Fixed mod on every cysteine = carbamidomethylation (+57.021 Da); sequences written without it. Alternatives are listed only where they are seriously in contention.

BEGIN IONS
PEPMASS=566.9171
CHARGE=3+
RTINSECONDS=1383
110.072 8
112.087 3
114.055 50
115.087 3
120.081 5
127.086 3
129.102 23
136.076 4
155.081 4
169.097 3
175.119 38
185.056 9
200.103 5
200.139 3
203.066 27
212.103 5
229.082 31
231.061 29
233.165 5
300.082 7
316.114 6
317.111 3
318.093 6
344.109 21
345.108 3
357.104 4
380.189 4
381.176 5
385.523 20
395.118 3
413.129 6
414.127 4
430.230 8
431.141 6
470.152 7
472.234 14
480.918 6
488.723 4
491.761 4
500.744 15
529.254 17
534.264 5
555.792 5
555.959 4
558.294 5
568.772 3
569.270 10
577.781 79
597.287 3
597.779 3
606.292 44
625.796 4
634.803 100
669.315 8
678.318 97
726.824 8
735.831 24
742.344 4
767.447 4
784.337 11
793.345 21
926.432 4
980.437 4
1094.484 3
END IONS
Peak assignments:
m/z 175.119: y1 +R
m/z 380.189: y6^2+
m/z 472.234: y8^2+ +PS
m/z 500.744: y9^2+ +G
m/z 529.254: y10^2+ +G
m/z 577.781: y11^2+ +P
m/z 606.292: y12^2+ +G
m/z 634.803: y13^2+ +G
m/z 678.318: y14^2+ +S
m/z 735.831: y15^2+ +D
m/z 742.344: y6-NH3
m/z 926.432: y8-NH3
m/z 568.772: y11-H2O^2+
m/z 569.270: y11-NH3^2+
m/z 597.287: y12-H2O^2+
m/z 597.779: y12-NH3^2+
m/z 625.796: y13-H2O^2+
m/z 669.315: y14-H2O^2+
m/z 726.824: y15-H2O^2+
m/z 784.337: y16-NH3^2+
m/z 414.127: b4-NH3
m/z 127.086: internal GP-CO
m/z 155.081: internal GP
m/z 185.056: internal DS-H2O
m/z 203.066: internal DS
m/z 212.103: internal GGP
m/z 317.111: internal NDS
m/z 112.087: immonium R-NH3
First choice: [+43.0058]-ANDSGGPGGPSPSERDR (prob. 99%)
Elemental formula: C65H103N25O29
Calculated mass: 1697.7354 Da
Precursor error: -3.5 ppm
Share of listed intensity explained: 62%
Bond coverage: 10 of 16
Residues the ladder does not order: A1-N2, P10-S11, P12-D16

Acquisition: Sampled organism(s): Homo sapiens. Sample details: strain: HEK293T; medium: DMEM with 10% fetal calf serum and 2 mM glutamine; method: Q Exactive, HCD, label-free. Proteins were digested with trypsin. The spectra were recorded with HCD fragmentation.